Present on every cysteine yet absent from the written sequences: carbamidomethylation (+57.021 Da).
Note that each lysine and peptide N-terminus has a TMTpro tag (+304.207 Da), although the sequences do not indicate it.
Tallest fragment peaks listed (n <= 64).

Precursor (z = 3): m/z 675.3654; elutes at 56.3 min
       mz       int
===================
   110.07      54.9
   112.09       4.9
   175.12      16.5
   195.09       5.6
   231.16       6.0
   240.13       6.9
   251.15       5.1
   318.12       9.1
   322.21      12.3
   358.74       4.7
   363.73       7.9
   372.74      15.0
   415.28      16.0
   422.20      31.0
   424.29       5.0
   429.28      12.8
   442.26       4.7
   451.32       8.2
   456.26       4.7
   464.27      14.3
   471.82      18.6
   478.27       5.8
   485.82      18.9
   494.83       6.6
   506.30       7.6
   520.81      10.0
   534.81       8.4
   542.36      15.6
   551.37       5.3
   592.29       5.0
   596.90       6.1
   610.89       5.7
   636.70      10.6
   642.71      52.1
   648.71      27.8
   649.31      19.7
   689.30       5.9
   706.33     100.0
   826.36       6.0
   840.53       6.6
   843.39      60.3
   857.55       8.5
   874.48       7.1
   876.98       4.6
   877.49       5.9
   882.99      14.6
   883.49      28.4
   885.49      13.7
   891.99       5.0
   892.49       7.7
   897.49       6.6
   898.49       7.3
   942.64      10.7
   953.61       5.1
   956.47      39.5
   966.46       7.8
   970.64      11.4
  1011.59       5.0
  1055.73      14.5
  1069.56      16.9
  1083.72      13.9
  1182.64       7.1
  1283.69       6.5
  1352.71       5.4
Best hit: RLS[Phospho]TLILHGGGTVCR
Conf.: 98%
Theoretical neutral mass: 2023.0723 Da
Matched intensity: 65%
Cleavages seen: 10 of 14
From protein: Telomeric repeat-binding factor 2-interacting protein 1 (TERF2IP, Q9NYB0)
Species: Homo sapiens
Fragment annotation: imm(H) (110.07); imm(R-NH3) (112.09); y1 (175.12); int. HG (195.09); b1(2+) (231.16); int. LH (251.15); y2-NH3 (318.12); b3-H3PO4(2+) (322.21); b4-H3PO4(2+) (372.74); y8(2+) (422.20); b5-H3PO4(2+) (429.28); b5(2+) (478.27); b6-H3PO4(2+) (485.82); b6(2+) (534.81); b7-H3PO4(2+) (542.36); y5 (592.29); b8-H3PO4(2+) (610.89); precursor-H3PO4(3+) (642.71); y6 (649.31); y7-NH3 (689.30); y7 (706.33); y8-NH3 (826.36); y8 (843.39); b5-H3PO4 (857.55); y9 (956.47); b6-H3PO4 (970.64); y10 (1069.56); b7-H3PO4 (1083.72); y11 (1182.64); y12 (1283.69); y13-H3PO4 (1352.71)

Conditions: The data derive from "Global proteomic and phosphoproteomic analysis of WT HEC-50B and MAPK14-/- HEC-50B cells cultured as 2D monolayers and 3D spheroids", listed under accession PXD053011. The sample derives from Homo sapiens. The sample: strain: HEC-50B; material: cells; time: 12 days culture; extract: phosphopeptides (Fe-NTA enrichment); mixed conditions: wild type and MAPK14 knockout, 2D monolayer and 3D spheroid; fraction: 4. Digest: trypsin. The peptide ions were fragmented by HCD; the mass spectrometer was Orbitrap Exploris 480.